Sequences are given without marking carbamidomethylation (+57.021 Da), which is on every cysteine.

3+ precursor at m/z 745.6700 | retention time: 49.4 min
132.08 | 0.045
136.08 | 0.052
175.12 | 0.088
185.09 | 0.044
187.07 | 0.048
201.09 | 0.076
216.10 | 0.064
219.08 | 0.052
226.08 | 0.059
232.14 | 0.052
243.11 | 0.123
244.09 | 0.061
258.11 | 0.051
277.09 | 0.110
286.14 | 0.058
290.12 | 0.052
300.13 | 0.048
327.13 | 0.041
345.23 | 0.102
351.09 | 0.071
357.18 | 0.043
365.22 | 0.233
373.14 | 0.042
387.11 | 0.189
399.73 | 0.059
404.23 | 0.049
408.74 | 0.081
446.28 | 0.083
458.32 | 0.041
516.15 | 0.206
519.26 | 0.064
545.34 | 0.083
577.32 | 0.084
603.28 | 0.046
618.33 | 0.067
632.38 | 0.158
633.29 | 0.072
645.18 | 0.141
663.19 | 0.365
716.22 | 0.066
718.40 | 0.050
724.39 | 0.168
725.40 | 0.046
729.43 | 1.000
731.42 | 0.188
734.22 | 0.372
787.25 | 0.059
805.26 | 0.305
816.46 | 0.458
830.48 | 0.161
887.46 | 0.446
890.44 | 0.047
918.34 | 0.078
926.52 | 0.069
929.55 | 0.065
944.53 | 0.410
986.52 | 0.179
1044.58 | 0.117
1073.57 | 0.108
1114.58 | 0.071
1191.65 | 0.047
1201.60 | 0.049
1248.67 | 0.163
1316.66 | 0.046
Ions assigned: y1 175.12, internal-GAS 216.10, internal-GDA 244.09, internal-AEG 258.11, internal-LGD 286.14, internal-M[Oxidation]AA 290.12, y3 345.23, internal-ALGD 357.18, y7 2+ 365.22, internal-GDAE 373.14, y8-H2O 2+ 399.73, y8 2+ 408.74, y4 458.32, y5 545.34, y6 632.38, y7 729.43, y8 816.46, y10-H2O 926.52, y10 944.53, y11 1073.57, y14 1316.66
Peptide call: EEEEM[Oxidation]AALGDAEGASPSSLGLR
Match confidence: 0.90
Chemical formula: C90H147N25O39S; Monoisotopic mass: 2234.0009 Da; Precursor error: -5.7 ppm; Matched intensity: 40%; Bond coverage: 10 of 21; Protein: Dynein axonemal assembly factor 8 (DNAAF8, Q8IYS4); Position in protein: 406-427; Protein's organism: Homo sapiens; Neutral mass: 2233.988 Da; Residues whose order the peaks leave open: E1-L8, G9-A11, G13-A14, G20-L21

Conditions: Species: Homo sapiens. For these spectra the fragmentation method was HCD.